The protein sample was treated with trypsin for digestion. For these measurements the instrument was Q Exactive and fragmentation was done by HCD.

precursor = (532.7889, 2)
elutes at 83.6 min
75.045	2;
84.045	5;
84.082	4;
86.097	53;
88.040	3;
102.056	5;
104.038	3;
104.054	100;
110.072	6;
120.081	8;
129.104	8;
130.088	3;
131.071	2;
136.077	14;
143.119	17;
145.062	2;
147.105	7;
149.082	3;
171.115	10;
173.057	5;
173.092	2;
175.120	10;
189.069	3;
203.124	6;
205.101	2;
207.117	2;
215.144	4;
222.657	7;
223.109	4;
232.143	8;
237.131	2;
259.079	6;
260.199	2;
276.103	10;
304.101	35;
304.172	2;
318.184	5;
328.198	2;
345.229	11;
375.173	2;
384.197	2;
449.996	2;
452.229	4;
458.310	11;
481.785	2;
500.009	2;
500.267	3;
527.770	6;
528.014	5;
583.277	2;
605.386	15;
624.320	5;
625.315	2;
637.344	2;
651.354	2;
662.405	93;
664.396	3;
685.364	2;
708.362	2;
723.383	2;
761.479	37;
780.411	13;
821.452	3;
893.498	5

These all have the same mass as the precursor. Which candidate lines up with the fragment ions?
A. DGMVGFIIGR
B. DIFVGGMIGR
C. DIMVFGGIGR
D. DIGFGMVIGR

Best fit: A
Ion matches (b and y): 9 for A, 3 for B, 3 for C and 3 for D.

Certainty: 0.99
Assigned peaks: y1+ = 175.12, y2+ = 232.14, y3+ = 345.23, y4+ = 458.31, y5+ = 605.39, y6+ = 662.41, y7+ = 761.48, b2+ = 173.06, b3+ = 304.10, y3-NH3+ = 328.20, a1+ = 88.04, a2+ = 145.06, a3+ = 276.10, int IG-CO = 143.12, int IG = 171.12, int GF = 205.10, int GFI = 318.18, imm(L/I) = 86.10, imm(M) = 104.05, imm(F) = 120.08